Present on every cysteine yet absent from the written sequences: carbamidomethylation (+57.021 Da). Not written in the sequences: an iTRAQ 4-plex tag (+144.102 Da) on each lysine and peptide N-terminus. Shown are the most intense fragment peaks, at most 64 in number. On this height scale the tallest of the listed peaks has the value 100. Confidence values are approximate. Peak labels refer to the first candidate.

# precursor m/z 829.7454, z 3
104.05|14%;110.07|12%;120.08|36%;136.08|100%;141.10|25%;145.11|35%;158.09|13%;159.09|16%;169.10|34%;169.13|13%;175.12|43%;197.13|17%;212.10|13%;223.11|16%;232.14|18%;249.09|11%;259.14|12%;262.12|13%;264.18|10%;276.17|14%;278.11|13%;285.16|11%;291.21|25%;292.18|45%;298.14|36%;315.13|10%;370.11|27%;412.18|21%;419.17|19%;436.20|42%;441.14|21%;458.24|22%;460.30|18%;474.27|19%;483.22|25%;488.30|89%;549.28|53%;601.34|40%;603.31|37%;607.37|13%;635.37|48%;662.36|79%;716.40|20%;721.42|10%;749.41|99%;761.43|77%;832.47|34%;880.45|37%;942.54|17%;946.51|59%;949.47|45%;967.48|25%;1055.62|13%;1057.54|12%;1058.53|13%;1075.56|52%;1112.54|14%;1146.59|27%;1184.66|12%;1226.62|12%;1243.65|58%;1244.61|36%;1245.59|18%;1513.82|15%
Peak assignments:
| m/z | ion |
|---|---|
| 136.08 | immonium Y |
| 749.41 | b5 |
| 488.30 | b3 |
| 662.36 | y5 |
| 761.43 | y6 |
| 946.51 | y8 |
| 1243.65 | y11 |
| 549.28 | y4 |
| 1075.56 | y9 |
| 635.37 | b4 |
| 949.47 | b7-H2O |
| 292.18 | b1 |
| 175.12 | y1 |
| 436.20 | y3 |
| 880.45 | b6 |
| 298.14 | int PAE |
| 120.08 | immonium F |
| 145.11 | tag ion |
| 169.10 | int PA |
| 832.47 | y7 |
| 1146.59 | y10 |
| 967.48 | b7 |
| 483.22 | int PAENA |
| 141.10 | int PA-CO |
| 458.24 | int PVFN |
| 412.18 | int NPAE |
| 419.17 | y3-NH3 |
| 460.30 | a3 |
| 197.13 | int PV |
| 104.05 | immonium M |
| 276.17 | y2 |
| 1112.54 | b8-H2O |
| 212.10 | int NP |
| 169.13 | int PV-CO |
| 1058.53 | y9-NH3 |
| 278.11 | int YN |
| 262.12 | int FN |
| 158.09 | y1-NH3 |
| 607.37 | a4 |
| 1057.54 | y9-H2O |
| 259.14 | y2-NH3 |
| 1226.62 | y11-NH3 |
| 285.16 | int NAV |
| 315.13 | int AEN |
| 721.42 | a5 |
| 264.18 | a1 |
Top candidate: FPVFNMSYNPAENAVLLCTR
Assignment confidence: very high, 99%
PTMs: only the fixed ones; Protein: Coatomer subunit alpha (Copa, Q8CIE6); Protein positions: 363-382; Species: Mus musculus

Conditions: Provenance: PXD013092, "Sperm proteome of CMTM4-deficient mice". The sample material stems from Mus musculus. Sample details: material: sperm; itraq mix: Cmtm4 knockout and wild type. Digested with trypsin. Recorded on Q Exactive.